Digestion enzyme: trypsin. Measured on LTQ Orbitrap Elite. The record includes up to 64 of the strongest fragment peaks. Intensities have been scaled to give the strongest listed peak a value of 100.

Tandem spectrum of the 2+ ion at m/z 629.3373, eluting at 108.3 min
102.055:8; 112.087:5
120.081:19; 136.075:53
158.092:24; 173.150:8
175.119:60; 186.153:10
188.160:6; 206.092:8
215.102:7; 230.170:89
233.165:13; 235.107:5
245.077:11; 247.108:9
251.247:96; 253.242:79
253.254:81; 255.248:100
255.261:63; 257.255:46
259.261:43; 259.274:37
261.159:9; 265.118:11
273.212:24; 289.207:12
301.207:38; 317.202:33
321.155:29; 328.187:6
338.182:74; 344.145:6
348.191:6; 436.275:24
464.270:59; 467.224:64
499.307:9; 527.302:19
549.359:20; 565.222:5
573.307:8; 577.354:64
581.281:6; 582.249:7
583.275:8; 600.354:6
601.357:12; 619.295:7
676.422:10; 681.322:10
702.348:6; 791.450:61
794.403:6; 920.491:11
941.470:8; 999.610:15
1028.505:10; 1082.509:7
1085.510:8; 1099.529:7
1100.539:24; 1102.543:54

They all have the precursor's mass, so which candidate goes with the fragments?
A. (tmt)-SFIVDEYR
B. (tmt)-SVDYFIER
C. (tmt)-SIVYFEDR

Option A, (tmt)-SFIVDEYR. Compare the matched b and y ions: 13 for A, 3 for B and 3 for C.

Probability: 99%
Fragment assignments:
| m/z | ion |
|---|---|
| 175.119 | y1+ |
| 338.182 | y2+ |
| 467.224 | y3+ |
| 582.249 | y4+ |
| 681.322 | y5+ |
| 794.403 | y6+ |
| 941.470 | y7+ |
| 317.202 | b1+ |
| 464.270 | b2+ |
| 577.354 | b3+ |
| 676.422 | b4+ |
| 791.450 | b5+ |
| 920.491 | b6+ |
| 158.092 | y1-NH3+ |
| 321.155 | y2-NH3+ |
| 565.222 | y4-NH3+ |
| 289.207 | a1+ |
| 436.275 | a2+ |
| 549.359 | a3+ |
| 328.187 | IVD internal |
| 344.145 | VDE internal |
| 102.055 | imm. E |
| 112.087 | imm. R-NH3 |
| 120.081 | imm. F |
| 136.075 | imm. Y |
| 230.170 | whole tag |